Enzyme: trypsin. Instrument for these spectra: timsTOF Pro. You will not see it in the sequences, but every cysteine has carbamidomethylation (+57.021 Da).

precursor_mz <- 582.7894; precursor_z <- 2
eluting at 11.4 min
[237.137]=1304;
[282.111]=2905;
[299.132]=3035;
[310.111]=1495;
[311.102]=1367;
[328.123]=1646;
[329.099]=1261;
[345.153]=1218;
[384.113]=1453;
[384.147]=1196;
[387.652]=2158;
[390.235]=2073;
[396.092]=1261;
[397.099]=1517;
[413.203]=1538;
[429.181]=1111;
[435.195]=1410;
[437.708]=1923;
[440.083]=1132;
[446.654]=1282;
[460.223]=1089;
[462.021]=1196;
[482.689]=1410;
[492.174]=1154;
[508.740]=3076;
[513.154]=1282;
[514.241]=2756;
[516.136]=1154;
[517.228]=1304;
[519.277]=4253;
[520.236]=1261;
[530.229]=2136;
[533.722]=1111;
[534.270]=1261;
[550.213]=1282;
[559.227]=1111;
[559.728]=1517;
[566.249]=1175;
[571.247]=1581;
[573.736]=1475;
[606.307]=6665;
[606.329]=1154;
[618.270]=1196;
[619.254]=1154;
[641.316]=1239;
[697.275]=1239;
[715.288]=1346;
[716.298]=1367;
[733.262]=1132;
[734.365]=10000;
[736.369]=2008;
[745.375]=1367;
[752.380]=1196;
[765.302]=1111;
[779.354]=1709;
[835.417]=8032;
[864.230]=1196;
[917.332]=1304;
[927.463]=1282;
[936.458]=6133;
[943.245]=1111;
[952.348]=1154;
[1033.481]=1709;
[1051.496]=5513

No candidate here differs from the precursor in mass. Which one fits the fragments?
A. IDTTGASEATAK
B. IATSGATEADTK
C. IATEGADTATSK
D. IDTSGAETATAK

IDTTGASEATAK, listed as A. Ion matches (b and y): 7 for A, 1 for B, 1 for C and 4 for D.

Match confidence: 99%
Fragment ions: 390.235 y4, 413.203 b4-H2O, 460.223 y10-NH3^2, 519.277 y5, 606.307 y6, 734.365 y8, 835.417 y9, 936.458 y10, 1033.481 y11-H2O, 1051.496 y11